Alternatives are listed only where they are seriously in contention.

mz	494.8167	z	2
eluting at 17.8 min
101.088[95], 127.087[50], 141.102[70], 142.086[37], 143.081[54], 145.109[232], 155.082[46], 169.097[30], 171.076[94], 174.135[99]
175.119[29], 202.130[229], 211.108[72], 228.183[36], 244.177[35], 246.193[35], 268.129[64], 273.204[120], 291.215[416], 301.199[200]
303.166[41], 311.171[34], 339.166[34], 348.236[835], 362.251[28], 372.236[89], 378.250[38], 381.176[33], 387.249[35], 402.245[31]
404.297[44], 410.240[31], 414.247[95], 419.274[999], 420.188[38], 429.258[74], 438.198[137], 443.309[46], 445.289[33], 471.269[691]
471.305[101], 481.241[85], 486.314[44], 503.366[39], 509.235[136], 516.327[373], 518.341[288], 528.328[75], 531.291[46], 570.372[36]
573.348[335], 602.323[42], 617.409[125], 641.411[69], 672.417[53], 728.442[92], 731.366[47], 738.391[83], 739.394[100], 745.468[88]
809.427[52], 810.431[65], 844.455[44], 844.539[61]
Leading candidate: [+144.1021]-VQVVAGK[+144.1021], probable, 90%
Organism: Homo sapiens | Order not shown by the fragments: none
Identified fragments: 419.274 = y3, 348.236 = y2, 291.215 = y1, 518.341 = y4, 145.109 = whole tag, 617.409 = y5, 273.204 = y1-H2O, 471.305 = b3, 728.442 = y6-NH3, 372.236 = b2, 745.468 = y6, 641.411 = b5, 443.309 = a3, 486.314 = precursor-NH3(2+), 570.372 = b4, 244.177 = b1, 402.245 = y3-NH3

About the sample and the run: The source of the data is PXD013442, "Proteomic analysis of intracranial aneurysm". The sample material stems from Homo sapiens. The sample: material: brain vessel tissue; groups in itraq mix: control and three intracranial aneurysm subgroups (pooled). The enzyme used for digestion was trypsin. Peptides were fragmented with HCD and the spectra were recorded on LTQ Orbitrap.